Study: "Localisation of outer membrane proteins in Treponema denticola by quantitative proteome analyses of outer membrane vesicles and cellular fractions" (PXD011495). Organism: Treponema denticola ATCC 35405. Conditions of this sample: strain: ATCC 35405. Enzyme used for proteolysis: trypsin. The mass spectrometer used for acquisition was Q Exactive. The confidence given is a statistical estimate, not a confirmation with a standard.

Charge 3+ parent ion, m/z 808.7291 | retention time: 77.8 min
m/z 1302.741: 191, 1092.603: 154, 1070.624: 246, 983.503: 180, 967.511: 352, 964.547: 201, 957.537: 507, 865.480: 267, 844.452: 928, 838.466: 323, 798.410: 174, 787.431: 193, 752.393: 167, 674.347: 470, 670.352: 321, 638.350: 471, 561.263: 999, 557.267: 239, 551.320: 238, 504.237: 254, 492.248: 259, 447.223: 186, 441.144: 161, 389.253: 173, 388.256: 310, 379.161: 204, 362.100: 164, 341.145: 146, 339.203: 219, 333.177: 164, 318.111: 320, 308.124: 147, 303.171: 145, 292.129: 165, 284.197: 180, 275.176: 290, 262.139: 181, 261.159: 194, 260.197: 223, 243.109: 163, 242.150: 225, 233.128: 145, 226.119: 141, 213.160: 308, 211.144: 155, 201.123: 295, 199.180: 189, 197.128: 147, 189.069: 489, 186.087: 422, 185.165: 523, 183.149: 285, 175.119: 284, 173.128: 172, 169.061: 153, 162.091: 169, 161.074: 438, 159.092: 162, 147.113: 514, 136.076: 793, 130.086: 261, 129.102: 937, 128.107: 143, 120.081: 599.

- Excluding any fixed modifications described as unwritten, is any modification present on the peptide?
  Negative.

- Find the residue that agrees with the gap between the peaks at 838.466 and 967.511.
  The gap is 129.045, which matches glutamate (E), residue mass 129.043.

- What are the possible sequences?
  KNDQALQNAMDDIESISYGALK
Confidence: confident

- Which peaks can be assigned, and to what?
  y1-H2O at 129.102, immonium Y at 136.076, y1 at 147.113, y6 at 638.350, y9 at 967.511, y8 at 838.466, b6 at 670.352, internal AMD at 318.111, y4 at 388.256, y1-NH3 at 130.086, b9++ at 492.248, b5 at 557.267, y5 at 551.320, internal GAL at 242.150, y2 at 260.197, internal SYGA at 379.161, b7 at 798.410, internal YGA at 292.129, internal MDD at 362.100, internal SYG at 308.124, b3-NH3 at 341.145, b2-NH3 at 226.119